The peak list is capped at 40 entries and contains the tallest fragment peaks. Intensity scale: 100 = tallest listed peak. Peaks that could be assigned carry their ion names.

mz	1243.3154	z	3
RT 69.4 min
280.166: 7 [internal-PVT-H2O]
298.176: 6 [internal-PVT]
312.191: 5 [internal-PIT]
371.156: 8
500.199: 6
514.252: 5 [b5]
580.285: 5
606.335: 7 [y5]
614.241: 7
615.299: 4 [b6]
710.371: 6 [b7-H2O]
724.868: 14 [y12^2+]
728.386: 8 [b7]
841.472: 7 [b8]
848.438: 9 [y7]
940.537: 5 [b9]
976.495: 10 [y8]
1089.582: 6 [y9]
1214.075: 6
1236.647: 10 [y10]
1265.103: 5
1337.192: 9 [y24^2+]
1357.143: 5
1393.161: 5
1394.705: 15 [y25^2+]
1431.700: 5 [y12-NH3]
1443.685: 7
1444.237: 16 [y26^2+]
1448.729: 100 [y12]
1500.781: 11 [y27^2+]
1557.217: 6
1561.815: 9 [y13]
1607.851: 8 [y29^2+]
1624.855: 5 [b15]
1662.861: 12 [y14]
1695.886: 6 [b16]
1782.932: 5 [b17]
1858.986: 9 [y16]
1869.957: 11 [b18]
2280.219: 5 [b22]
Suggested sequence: TSDPITLLVN[+0.9840]GDRQIASSPVTLPDFLQNQGFNLR
Posterior probability: 98%
Alternatives: none
Modified residues: deamidation on N10
Calculated monoisotopic mass: 3726.9217 Da
Mass error: +0.7 ppm
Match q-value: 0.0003
Source protein: Ycf40 protein (ycf40, P72573)
Position in protein: 2-35
Stretches of unproven order: T1-I5, G11-I15, P19-V20, P23-D24, N28-Q29, G30-R34

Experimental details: Sample origin: Synechocystis sp. PCC 6803 substr. GT-I. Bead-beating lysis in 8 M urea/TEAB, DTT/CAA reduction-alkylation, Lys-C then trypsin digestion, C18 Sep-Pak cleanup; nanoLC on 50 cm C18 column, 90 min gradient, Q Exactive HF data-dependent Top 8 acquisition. Sample conditions: strain: PCC 6803 substrain GT-I; material: cells; medium: BG-11; setting: turbidostat photobioreactor, artificial day-night light regime, 7% CO2. Proteins were proteolysed with trypsin. Note that the data were acquired on Q Exactive HF with HCD fragmentation.